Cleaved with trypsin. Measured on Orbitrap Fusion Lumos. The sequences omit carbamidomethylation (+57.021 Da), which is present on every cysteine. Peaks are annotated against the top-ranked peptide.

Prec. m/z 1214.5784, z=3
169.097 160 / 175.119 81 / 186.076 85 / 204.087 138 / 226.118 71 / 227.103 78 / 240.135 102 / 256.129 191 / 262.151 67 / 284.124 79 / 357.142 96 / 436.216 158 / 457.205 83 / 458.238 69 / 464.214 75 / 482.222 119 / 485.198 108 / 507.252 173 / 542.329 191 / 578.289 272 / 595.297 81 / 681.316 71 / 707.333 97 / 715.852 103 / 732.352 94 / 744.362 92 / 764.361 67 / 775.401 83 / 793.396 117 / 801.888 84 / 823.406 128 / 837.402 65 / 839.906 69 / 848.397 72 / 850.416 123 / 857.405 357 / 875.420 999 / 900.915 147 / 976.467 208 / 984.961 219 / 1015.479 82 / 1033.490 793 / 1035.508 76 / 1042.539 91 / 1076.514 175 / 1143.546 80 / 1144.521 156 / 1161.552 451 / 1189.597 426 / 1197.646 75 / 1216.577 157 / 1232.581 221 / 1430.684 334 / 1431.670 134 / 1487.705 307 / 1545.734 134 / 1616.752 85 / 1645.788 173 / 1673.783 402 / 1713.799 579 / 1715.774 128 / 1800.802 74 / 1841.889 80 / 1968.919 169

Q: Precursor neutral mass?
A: By the relation M = (m/z − 1.00728) × 3, M is 3640.713 Da.

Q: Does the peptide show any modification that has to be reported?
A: No, there is none to report.

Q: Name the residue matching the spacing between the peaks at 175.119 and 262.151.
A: It works out to 87.032, which fits serine (S) (residue mass 87.032).

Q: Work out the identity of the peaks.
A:
175.119,y1 +R
262.151,y2 +S
436.216,y4 +SS
507.252,y5 +A
578.289,y6 +A
707.333,y7 +E
875.420,y9 +PA
976.467,y10 +T
1033.490,y11 +G
1161.552,y12 +Q
1232.581,y13 +A
1487.705,y16 +GPT
744.362,y16(2+)
1616.752,y17 +E
1713.799,y18 +P
857.405,y18(2+)
900.915,y19(2+) +S
1968.919,y21 +PA
984.961,y21(2+)
458.238,b5
793.396,b8 +PHT
850.416,b9 +G
1076.514,b11 +PE
1189.597,b12 +L
595.297,b12(2+)
1430.684,b15 +PSG
715.852,b15(2+)
1545.734,b16 +D
801.888,b17(2+) +G
1673.783,b18 +A
837.402,b18(2+)
1841.889,b20 +PA
1015.479,y11-18
1143.546,y12-18
1144.521,y12-17
848.397,y18-18(2+)
764.361,b16-18(2+)
1645.788,a18
169.097,int. PA
226.118,int. GAP
227.103,int. PE
240.135,int. PAA
256.129,int. TGP
284.124,int. GPE
357.142,int. PSGD
482.222,int. PASPE
485.198,int. PSGDGA

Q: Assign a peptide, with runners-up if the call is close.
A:
1) FPAAAPHTGPELPSGDGAPASPEGPTAQGTPAEAASSSR (prob. 99%)